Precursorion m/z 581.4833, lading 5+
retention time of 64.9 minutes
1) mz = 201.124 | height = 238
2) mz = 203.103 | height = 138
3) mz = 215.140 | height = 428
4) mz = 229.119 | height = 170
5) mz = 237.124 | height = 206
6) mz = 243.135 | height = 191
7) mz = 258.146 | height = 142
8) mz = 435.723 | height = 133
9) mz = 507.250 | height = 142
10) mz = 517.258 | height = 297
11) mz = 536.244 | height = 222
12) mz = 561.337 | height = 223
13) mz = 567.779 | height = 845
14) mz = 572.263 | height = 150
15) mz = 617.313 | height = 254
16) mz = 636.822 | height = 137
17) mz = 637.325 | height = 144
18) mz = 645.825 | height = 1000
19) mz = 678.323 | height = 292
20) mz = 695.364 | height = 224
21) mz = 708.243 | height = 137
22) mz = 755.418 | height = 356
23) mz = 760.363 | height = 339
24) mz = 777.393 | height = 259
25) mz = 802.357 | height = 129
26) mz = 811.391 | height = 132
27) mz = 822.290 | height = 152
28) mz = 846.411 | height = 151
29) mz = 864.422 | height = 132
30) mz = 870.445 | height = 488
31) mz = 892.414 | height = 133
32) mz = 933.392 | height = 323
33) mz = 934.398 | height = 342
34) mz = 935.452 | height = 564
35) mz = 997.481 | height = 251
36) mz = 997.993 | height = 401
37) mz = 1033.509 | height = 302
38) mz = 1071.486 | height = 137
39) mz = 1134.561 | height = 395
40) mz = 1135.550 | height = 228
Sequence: LETTEAQHPIYTPLTHHGEMTGHFR
Confidence: 90%
Modifications: none
Formula: C128H191N37O39S
Precursor mass error: -0.7 ppm
Matched intensity: 24%
Backbone bonds with an ion: 7 of 24
Source protein: Phosphatidylinositol 3,4,5-trisphosphate 5-phosphatase 1 (Inpp5d, Q9ES52)
Location: 827-851
Measured neutral mass: 2902.380 Da
Fragment assignments: 617.313: y5, 1071.486: y9, 536.244: y9^2, 760.363: y13^2, 507.250: y13^3, 892.414: y15^2, 997.481: y17^2, 777.393: y20^3, 243.135: b2, 1135.550: b20-17^2, 215.140: a2

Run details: Sampled organism(s): Mus musculus. Digestion of the proteins employed trypsin. For these measurements the instrument was Orbitrap Exploris 480 and fragmentation was done by HCD.